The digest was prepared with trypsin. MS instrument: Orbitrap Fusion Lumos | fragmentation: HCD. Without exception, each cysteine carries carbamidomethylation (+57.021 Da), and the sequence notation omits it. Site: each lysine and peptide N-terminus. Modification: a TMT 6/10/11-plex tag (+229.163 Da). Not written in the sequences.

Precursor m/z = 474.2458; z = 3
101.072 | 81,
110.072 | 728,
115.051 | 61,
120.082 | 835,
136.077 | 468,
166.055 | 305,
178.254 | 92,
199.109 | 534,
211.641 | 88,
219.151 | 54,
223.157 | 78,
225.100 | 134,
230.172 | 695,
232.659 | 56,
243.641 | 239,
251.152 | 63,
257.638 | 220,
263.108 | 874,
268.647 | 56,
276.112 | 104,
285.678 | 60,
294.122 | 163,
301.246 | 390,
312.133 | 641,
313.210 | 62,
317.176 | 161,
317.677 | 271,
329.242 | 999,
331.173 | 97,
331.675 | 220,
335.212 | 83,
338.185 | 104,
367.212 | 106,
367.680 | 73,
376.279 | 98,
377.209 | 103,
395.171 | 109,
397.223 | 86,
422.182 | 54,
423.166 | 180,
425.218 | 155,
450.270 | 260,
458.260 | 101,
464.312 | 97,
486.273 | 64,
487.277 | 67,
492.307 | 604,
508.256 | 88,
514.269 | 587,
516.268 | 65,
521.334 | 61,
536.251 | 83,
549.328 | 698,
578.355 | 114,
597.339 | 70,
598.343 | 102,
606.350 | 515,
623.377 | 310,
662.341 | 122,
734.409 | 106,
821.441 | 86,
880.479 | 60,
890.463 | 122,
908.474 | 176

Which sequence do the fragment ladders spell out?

From precursor m/z 474.2458 and charge 3+, the neutral mass comes to 1419.716 Da.

b ladder, read from the N-terminal end, beginning with a proton (1.007):
b1 329.242: +328.235 = V with the terminal +229.16
b2 492.307: +163.065 = Y
b3 549.328: +57.021 = G
b4 606.350: +57.022 = G
b5 734.409: +128.059 = Q
b6 821.441: +87.032 = S
b7 908.474: +87.033 = S
Last b ion to whole peptide (MH+, less water): 494.24 = an unresolved gap

These singly charged ions give only part of the sequence: VYGGQSS[494.24].

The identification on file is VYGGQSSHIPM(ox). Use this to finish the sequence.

HIPM(ox) accounts for the 494.24 gap (calc. 494.231).
Its calculated mass is 1419.702 Da, and the precursor gives 1419.716.

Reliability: 0.98
Peak assignments: [(101.072, "immonium Q"), (110.072, "immonium H"), (115.051, "internal-GG"), (136.077, "immonium Y"), (166.055, "y1"), (199.109, "y2-64"), (223.157, "internal-HI-28"), (225.100, "internal-SH"), (230.172, "cleaved tag"), (251.152, "internal-HI"), (263.108, "y2"), (294.122, "internal-SSH-18"), (301.246, "a1"), (312.133, "internal-SSH"), (329.242, "b1"), (338.185, "internal-SHI"), (425.218, "internal-SSHI"), (464.312, "a2"), (492.307, "b2"), (514.269, "b8-18^2+"), (521.334, "a3"), (549.328, "b3"), (578.355, "a4"), (606.350, "b4"), (734.409, "b5"), (821.441, "b6"), (880.479, "a7"), (890.463, "b7-18"), (908.474, "b7")]